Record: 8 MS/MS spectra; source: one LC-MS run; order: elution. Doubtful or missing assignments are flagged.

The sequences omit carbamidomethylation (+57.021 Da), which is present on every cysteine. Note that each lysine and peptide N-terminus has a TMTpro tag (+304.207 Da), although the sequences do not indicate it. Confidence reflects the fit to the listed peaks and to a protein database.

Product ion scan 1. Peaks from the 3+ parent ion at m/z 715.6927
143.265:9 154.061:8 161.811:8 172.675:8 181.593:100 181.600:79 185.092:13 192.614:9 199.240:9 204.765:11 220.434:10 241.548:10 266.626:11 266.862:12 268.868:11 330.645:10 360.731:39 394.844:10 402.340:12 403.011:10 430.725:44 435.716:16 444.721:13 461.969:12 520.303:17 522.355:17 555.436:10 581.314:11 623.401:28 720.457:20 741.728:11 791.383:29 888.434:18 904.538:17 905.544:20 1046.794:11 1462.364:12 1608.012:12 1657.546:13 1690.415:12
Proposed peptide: SQSDS[Phospho]PPASPSPTAK (good, 90%); or SQS[Phospho]DSPPASPSPTAK (speculative, 5%)
The peaks do not settle the modification site.
Elemental formula: C76[13C]14H148N19[15N]4O34P
Explained intensity: 25%
Labelled peaks, taking the likeliest candidate: 522.355 y2, 623.401 y3, 720.457 y4, 360.731 y4^2, 904.538 y6, 520.303 b2, 791.383 b5-98, 888.434 b6-98

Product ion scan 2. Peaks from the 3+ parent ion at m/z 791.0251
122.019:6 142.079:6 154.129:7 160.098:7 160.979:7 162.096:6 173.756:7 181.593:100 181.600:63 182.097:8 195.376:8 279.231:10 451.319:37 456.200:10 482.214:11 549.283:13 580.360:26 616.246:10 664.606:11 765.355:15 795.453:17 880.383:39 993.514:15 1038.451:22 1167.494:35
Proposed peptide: EDSEDTGELS[Phospho]ESQEK (good, 95%)
Elemental formula: C81[13C]14H154N19[15N]4O44P
Explained intensity: 44%
Labelled peaks: 451.319 y1, 580.360 y2, 795.453 y4, 549.283 b2, 765.355 b4, 880.383 b5, 1038.451 b7, 1167.494 b8, 993.514 y6-98

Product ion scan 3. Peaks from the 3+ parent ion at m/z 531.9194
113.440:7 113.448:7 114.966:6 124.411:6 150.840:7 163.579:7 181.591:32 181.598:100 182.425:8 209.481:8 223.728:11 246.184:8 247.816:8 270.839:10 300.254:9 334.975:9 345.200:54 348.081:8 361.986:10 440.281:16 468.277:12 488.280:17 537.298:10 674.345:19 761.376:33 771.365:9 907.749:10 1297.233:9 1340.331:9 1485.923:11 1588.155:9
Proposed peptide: YS[Phospho]TPSGEALER (fair, 65%); or YST[Phospho]PSGEALER (speculative, 30%)
The peaks do not settle the modification site.
Labelled peaks, taking the likeliest candidate: 488.280 y4, 674.345 y6, 761.376 y7, 468.277 b1, 537.298 b2-98, 440.281 a1

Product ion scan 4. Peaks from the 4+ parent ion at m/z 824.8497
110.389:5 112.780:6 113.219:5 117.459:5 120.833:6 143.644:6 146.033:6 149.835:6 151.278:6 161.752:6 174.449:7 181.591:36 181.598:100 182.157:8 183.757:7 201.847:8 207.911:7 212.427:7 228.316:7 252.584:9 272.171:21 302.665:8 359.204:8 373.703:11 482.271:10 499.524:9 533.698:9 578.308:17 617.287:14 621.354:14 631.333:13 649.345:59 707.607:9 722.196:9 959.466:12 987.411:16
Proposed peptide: DGTAPPPQSPSSPGSGQDEDWS[Phospho]DEESPR (tentative, 45%); or DGTAPPPQS[Phospho]PSSPGSGQDEDWSDEESPR (speculative, 5%)
The peaks do not settle the modification site.
Labelled peaks, taking the likeliest candidate: 272.171 y2, 359.204 y3, 617.287 y5, 578.308 b3, 649.345 b4, 987.411 y8-98, 631.333 b4-18, 621.354 a4

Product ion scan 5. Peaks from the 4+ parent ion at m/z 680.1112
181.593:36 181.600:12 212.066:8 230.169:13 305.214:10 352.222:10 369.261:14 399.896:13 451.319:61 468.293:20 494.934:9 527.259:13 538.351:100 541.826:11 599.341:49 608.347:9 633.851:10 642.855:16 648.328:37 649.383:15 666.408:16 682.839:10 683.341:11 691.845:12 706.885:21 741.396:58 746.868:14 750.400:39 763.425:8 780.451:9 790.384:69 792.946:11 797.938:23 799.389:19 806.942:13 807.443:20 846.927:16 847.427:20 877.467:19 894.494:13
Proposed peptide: KES[Phospho]FDSQSLINNQSK (firm, 99%)
Elemental formula: C96[13C]21H193N24[15N]6O40P
Explained intensity: 75%
Labelled peaks: 451.319 y1, 538.351 y2, 666.408 y3, 780.451 y4, 894.494 y5, 369.261 b1^2, 648.328 b5^2, 691.845 b6^2, 799.389 b8^2, 649.383 y3-17, 763.425 y4-17, 877.467 y5-17, 468.293 b3-98^2, 541.826 b4-98^2, 599.341 b5-98^2, 642.855 b6-98^2, 682.839 b6-18^2, 706.885 b7-98^2, 746.868 b7-18^2, 750.400 b8-98^2, 790.384 b8-18^2, 806.942 b9-98^2, 846.927 b9-18^2, 305.214 intact tag, 683.341 b6-18^2 iso1, 807.443 b9-98^2 iso1, 847.427 b9-18^2 iso1

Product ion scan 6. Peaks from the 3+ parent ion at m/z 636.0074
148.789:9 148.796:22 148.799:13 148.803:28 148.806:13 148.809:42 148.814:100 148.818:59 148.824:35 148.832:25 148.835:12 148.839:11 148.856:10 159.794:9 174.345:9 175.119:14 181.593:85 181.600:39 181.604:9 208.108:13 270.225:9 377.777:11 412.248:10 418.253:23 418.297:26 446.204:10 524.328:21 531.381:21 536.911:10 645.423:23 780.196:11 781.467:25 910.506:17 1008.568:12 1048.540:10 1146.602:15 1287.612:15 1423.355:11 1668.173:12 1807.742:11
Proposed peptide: LLNSS[Phospho]PEGTVLVHR (fair, 70%); or LLNS[Phospho]SPEGTVLVHR (speculative, 30%)
The peaks do not settle the modification site.
Labelled peaks, taking the likeliest candidate: 175.119 y1, 524.328 y4, 781.467 y7, 910.506 y8, 418.297 b1, 531.381 b2, 645.423 b3

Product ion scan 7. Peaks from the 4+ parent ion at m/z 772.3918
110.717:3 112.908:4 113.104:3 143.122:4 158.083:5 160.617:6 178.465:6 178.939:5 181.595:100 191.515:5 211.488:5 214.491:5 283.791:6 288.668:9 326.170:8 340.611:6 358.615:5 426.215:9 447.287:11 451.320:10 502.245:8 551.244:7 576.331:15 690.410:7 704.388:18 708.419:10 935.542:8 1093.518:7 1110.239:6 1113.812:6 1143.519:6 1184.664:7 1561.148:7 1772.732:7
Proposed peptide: AAEQM[Oxidation]S[Phospho]TLPIDAPSPLENLEQK (speculative, 35%); or AAEQM[Oxidation]STLPIDAPS[Phospho]PLENLEQK (speculative, 35%); or AAEQM[Oxidation]ST[Phospho]LPIDAPSPLENLEQK (speculative, 15%)
The peaks do not settle the modification site.
Labelled peaks, taking the likeliest candidate: 451.320 y1, 708.419 y3, 935.542 y5, 447.287 b2, 576.331 b3, 704.388 b4, 690.410 y3-18, 326.170 internal PID

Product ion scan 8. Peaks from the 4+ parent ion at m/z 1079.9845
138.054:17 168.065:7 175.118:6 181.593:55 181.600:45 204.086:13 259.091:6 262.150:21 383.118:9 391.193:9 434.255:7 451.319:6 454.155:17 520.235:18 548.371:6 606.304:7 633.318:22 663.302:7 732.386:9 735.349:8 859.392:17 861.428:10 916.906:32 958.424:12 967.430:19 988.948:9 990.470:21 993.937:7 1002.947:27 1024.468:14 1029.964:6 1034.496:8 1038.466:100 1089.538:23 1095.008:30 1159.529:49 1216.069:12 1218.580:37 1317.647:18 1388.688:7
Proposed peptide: EGDELGEGERPEDDTAAIELSS[Phospho]DEAVEVEEVIEESR (fair, 65%); or EGDELGEGERPEDDTAAIELS[Phospho]SDEAVEVEEVIEESR (speculative, 35%)
The peaks do not settle the modification site.
Labelled peaks, taking the likeliest candidate: 175.118 y1, 262.150 y2, 391.193 y3, 520.235 y4, 633.318 y5, 732.386 y6, 861.428 y7, 990.470 y8, 1089.538 y9, 1218.580 y10, 1317.647 y11, 1388.688 y12, 434.255 b1, 606.304 b3, 735.349 b4, 1034.496 b7, 859.392 b13^2, 916.906 b14^2, 967.430 b15^2, 1002.947 b16^2, 1038.466 b17^2, 1095.008 b18^2, 1159.529 b19^2, 1216.069 b20^2, 958.424 b15-18^2, 993.937 b16-18^2, 259.091 internal EE

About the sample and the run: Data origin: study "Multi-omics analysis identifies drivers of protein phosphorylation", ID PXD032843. In terms of species, the sample is from Mus musculus. Conditions of this sample: strain: Collaborative Cross strains (mixed in multiplex); material: heart; treatment: fasted 6 hours; extract: Fe-NTA phosphopeptide enrichment; multiplexed samples: male and female mice of 58 Collaborative Cross strains plus pooled reference. The protease used was trypsin. Fragmentation method: HCD.